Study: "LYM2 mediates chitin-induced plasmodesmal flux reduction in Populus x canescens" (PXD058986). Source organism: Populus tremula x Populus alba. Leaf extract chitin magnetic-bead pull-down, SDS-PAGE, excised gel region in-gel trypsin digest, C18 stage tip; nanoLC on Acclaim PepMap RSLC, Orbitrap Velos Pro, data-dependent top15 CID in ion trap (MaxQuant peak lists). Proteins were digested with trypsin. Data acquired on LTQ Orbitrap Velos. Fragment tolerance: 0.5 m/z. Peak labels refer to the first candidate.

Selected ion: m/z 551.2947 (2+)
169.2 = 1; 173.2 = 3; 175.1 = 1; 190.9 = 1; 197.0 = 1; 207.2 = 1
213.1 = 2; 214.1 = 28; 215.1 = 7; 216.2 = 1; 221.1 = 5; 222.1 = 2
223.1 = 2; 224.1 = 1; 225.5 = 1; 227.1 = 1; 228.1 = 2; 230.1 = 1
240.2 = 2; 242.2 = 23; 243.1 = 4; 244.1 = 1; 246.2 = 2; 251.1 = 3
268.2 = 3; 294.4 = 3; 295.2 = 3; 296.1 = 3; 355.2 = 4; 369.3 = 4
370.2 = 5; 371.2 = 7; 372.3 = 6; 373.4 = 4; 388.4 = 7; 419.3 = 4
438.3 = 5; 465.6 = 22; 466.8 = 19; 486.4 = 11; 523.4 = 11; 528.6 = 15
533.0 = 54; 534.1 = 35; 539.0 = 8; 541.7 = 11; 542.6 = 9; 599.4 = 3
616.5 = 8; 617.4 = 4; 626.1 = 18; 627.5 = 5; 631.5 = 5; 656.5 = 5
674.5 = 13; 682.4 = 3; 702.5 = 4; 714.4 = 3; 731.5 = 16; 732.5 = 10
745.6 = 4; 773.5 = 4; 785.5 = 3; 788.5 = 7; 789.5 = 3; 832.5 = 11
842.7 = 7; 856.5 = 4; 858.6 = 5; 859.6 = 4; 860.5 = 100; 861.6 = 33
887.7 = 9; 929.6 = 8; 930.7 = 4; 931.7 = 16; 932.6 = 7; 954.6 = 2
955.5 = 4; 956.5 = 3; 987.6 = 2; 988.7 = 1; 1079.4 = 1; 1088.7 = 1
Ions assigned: 214.1 a2 | 242.2 b2 | 246.2 y2 | 388.4 y4 | 486.4 b4 or y5-NH3 | 616.5 y6 | 617.4 y6 iso1 | 714.4 b6 | 731.5 y7 | 785.5 b7 | 856.5 b8 | 860.5 y8 | 861.6 y8 iso1 | 931.7 y9 | 932.6 y9 iso1 | 955.5 b9
Call: (cam)-LAEDIDAAVK (likely, 65%) / something unlisted (long shot, 35%)